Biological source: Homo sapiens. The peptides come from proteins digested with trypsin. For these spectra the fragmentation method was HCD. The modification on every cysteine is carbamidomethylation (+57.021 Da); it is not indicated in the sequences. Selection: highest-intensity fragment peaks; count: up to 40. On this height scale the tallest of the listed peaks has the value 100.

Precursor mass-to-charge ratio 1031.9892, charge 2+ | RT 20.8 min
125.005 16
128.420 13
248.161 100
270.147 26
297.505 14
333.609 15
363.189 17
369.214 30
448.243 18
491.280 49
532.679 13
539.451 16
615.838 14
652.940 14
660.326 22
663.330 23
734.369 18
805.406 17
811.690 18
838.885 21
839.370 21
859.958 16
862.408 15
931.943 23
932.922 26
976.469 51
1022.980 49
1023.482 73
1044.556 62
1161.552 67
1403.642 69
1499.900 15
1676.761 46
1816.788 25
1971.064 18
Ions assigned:
ion	m/z
y2	248.16
b3-H2O	270.15
y3	363.19
b4-H2O	369.21
y4	491.28
b7	660.33
y6	663.33
y7	734.37
y8	805.41
y21 2+	838.89
y23 2+	931.94
y11	976.47
precursor-H2O 2+	1022.98
precursor-NH3 2+	1023.48
y14	1161.55
y18	1403.64
y21	1676.76
Best match: LSSVASN[+0.9840]GGGAGGAGGGAAGDKDTK
Match probability: 0.90
Calculated mass: 2061.9563 Da; Share of listed intensity explained: 67%; Bonds covered: 11 of 24; Organism: Homo sapiens